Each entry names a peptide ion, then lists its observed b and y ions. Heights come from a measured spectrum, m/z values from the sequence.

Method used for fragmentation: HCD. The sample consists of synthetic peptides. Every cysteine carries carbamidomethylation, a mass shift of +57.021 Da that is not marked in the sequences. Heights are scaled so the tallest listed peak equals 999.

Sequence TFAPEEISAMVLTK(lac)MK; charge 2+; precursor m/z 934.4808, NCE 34
1619.838:53 [y14+] 1548.801:289 [y13+]
1451.748:152 [y12+] 1322.706:335 [y11+]
1193.663:353 [y10+] 1080.579:999 [y9+]
993.547:381 [y8+] 922.510:404 [y7+]
791.470:307 [y6+] 774.904:72 [y13++]
692.401:346 [y5+] 675.298:25 [b6+]
579.317:522 [y4+] 478.269:326 [y3+]
417.213:29 [b4+] 320.160:168 [b3+]
278.153:182 [y2+] 249.123:823 [b2+]
147.113:180 [y1+]

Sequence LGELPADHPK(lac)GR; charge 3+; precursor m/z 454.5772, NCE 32
1062.569:4 [y9+] 949.485:206 [y8+]
852.432:79 [y7+] 833.415:1 [b8+]
781.395:62 [y6+] 696.356:3 [b7+]
666.368:164 [y5+] 624.820:201 [y11++]
596.309:35 [y10++] 581.329:14 [b6+]
565.796:1 [b10++] 531.788:187 [y9++]
529.309:312 [y4+] 475.246:999 [y8++]
432.257:26 [y3+] 426.720:84 [y7++]
413.239:18 [b4+] 391.201:66 [y6++]
333.688:84 [y5++] 300.155:278 [b3+]
265.158:32 [y4++] 232.140:28 [y2+]
175.119:50 [y1+] 171.113:249 [b2+]

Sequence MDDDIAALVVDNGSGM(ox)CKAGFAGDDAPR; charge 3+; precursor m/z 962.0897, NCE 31
1307.049:35 [b26++] 1264.574:48 [y12+]
990.429:89 [b19++] 976.448:565 [y10+]
944.439:7 [b9+] 905.411:999 [y9+]
848.390:78 [y8+] 701.321:223 [y7+]
661.250:35 [b6+] 630.284:471 [y6+]
573.263:32 [y5+] 458.236:199 [y4+]
343.209:276 [y3+] 272.172:412 [y2+]
247.075:30 [b2+] 175.119:212 [y1+]

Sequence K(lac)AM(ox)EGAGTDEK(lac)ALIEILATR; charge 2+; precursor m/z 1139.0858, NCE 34
1729.933:666 [y16+] 1601.875:896 [y14+]
1443.805:645 [y12+] 1328.778:311 [y11+]
999.620:486 [y9+] 928.583:322 [y8+]
815.499:423 [y7+] 702.414:340 [y6+]
573.372:391 [y5+] 419.196:394 [b3+]
347.204:453 [y3+] 272.160:287 [b2+]
175.119:999 [y1+]

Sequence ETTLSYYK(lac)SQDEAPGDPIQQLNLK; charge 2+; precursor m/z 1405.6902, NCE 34
1222.679:859 [y11+] 953.578:999 [y8+]
743.441:229 [y6+] 487.324:185 [y4+]
374.240:235 [y3+]

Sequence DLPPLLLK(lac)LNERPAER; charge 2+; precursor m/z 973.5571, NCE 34
1771.995:70 [b15+] 1620.943:136 [y13+]
1297.722:86 [y10+] 1184.638:99 [y9+]
984.522:35 [y8+] 916.044:999 [y15++]
859.502:889 [y14++] 810.975:100 [y13++]
705.907:35 [y11++] 649.365:50 [y10++]
628.353:139 [y5+] 592.823:42 [y9++]
472.251:363 [y4+] 326.171:127 [b3+]
304.162:122 [y2+] 229.118:138 [b2+]
175.119:578 [y1+]